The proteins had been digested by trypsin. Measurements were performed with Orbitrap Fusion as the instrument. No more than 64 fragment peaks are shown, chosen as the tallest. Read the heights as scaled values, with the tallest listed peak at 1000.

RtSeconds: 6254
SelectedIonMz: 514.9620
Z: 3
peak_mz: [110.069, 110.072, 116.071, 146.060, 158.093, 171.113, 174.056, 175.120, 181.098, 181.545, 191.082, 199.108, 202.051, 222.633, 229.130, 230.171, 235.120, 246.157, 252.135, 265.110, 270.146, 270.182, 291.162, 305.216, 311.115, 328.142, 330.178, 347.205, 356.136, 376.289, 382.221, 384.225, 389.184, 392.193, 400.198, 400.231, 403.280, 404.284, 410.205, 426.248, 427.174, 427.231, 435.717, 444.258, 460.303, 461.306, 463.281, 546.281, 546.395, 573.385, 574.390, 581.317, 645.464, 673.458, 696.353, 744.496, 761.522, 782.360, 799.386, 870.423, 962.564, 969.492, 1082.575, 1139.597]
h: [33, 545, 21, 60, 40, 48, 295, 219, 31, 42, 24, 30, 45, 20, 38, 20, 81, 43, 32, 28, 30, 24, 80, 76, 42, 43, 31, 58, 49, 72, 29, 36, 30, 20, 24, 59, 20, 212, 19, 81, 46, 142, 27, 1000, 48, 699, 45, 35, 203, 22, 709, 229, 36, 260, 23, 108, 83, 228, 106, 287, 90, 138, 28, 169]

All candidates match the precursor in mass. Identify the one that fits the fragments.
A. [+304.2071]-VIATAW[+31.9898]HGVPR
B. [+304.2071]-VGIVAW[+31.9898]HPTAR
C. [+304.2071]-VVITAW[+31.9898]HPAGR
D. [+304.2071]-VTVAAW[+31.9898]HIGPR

[+304.2071]-VGIVAW[+31.9898]HPTAR, candidate B. The counts of b and y ions that match are 4 for A, 20 for B, 4 for C and 3 for D.

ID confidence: fairly high
Annotated peaks:
444.26 → y(4)
574.39 → b(3)
461.31 → b(2)
110.07 → immonium H
870.42 → y(7)
673.46 → b(4)
581.32 → y(5)
782.36 → y(6)-NH3
175.12 → y(1)
404.28 → b(1)
546.40 → a(3)
1139.60 → y(10)
427.23 → y(4)-NH3
969.49 → y(8)
744.50 → b(5)
799.39 → y(6)
962.56 → b(6)
235.12 → HP internal
426.25 → y(4)-H2O
291.16 → y(5)++
305.22 → intact tag
376.29 → a(1)
347.21 → y(3)
356.14 → W[+31.9898]H internal
171.11 → GI internal
427.17 → AW[+31.9898]H internal
328.14 → W[+31.9898]H-CO internal
246.16 → y(2)
158.09 → y(1)-NH3
229.13 → y(2)-NH3
645.46 → a(4)
252.14 → PTA-H2O internal
181.10 → PT-H2O internal
330.18 → y(3)-NH3
389.18 → VAW[+31.9898] internal
199.11 → PT internal
270.15 → PTA internal
1082.58 → y(9)
435.72 → y(7)++
400.20 → y(6)++
270.18 → GIV internal
222.63 → y(4)++